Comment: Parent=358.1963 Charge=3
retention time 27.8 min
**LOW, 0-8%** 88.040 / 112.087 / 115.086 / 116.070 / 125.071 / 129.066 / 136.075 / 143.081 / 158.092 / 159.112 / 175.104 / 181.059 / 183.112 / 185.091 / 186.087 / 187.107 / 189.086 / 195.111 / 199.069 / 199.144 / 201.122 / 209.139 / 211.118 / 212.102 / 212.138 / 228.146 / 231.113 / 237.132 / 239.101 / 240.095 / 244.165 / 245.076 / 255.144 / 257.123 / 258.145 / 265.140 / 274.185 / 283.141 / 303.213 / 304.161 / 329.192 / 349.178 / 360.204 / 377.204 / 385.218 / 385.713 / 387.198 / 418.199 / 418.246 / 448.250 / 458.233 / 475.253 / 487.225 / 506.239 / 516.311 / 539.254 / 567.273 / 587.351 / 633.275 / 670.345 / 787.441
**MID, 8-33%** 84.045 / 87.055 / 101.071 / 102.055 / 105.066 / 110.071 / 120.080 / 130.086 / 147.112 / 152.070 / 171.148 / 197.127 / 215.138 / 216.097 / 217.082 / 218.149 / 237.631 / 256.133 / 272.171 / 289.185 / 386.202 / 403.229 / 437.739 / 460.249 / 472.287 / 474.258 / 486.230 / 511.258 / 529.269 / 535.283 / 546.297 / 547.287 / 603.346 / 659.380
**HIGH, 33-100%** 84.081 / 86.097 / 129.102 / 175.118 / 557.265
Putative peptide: AREEALNAAK
Confidence in the match: confident
Other contenders: n/a
Mods: none
Theoretical neutral mass: 1071.5673 Da
Precursor mass error: -0.2 ppm
From protein: Ribosome assembly protein 1 (RIA1, P53893)
Location: 441-450
Taxon: Saccharomyces cerevisiae
Neutral mass: 1071.567 Da
Residues whose order the peaks leave open: A1-R2
Fragment ions: 84.045 immonium E-H2O | 84.081 immonium K-NH3 | 86.097 immonium L/I | 87.055 immonium N | 102.055 immonium E | 112.087 immonium R-NH3 | 129.102 y1-H2O | 130.086 y1-NH3 | 147.112 y1 | 201.122 y2-NH3 | 211.118 b2-NH3 | 218.149 y2 | 228.146 b2 | 257.123 int NAA | 289.185 y3 | 329.192 a3 | 385.218 y4-H2O | 386.202 y4-NH3 | 403.229 y4 | 458.233 a4 | 486.230 b4 | 516.311 y5 | 529.269 a5 | 539.254 b5-H2O | 557.265 b5 | 587.351 y6 | 670.345 b6

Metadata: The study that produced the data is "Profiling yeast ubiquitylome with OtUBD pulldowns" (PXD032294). Organism(s): Saccharomyces cerevisiae. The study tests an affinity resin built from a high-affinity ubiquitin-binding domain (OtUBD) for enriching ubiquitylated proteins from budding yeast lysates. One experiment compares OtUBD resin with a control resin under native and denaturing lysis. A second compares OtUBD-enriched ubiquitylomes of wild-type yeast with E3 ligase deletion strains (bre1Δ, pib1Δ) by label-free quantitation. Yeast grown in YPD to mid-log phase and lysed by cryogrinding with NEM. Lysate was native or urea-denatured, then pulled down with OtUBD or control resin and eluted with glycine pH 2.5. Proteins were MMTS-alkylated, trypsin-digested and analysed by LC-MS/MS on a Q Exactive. Recorded for this sample: material: whole cell lysate, affinity pulldown eluate; medium: YPD; time: mid-exponential phase. Digestion of the proteins employed trypsin. Which instrument? Q Exactive.